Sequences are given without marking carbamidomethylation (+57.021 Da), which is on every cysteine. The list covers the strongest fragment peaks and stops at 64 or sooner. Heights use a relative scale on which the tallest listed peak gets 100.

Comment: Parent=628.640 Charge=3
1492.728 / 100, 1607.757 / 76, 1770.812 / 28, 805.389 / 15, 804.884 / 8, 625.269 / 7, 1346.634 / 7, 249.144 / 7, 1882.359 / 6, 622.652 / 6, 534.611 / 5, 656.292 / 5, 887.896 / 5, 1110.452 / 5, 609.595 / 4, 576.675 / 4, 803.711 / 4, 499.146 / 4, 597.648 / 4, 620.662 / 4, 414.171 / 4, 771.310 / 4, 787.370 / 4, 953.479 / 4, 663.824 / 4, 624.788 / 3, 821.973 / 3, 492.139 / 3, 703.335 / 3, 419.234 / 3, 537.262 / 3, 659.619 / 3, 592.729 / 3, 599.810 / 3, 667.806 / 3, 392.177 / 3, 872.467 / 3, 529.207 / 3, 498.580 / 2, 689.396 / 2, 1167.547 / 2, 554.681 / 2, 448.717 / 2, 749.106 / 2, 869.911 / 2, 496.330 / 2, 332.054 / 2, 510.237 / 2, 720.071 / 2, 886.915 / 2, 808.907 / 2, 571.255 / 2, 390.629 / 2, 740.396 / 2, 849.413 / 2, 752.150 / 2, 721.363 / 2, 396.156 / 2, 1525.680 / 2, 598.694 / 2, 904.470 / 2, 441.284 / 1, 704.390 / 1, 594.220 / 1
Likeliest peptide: LYDPAEDKDPDEHLVK
Assignment confidence: favoured, 80%
Neutral mass: 1882.898 Da
Fragment annotation: 1492.728 is y13, 1607.757 is y14, 1770.812 is y15, 656.292 is internal-PAEDKD, 419.234 is y7^2, 392.177 is b3, 496.330 is y4, 740.396 is y6

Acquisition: In terms of species, the sample is from Phytophthora nicotianae. Sample conditions: material: zoospore flagella membrane fraction; time: zoospore stage; medium: V8 liquid medium, then 2% water agar for 7 days, zoospores released in water; extract: membrane-enriched (Mem-PER), SDS-PAGE gel band in-gel tryptic digest. The digesting enzyme was trypsin. The measurements were made on timsTOF Pro.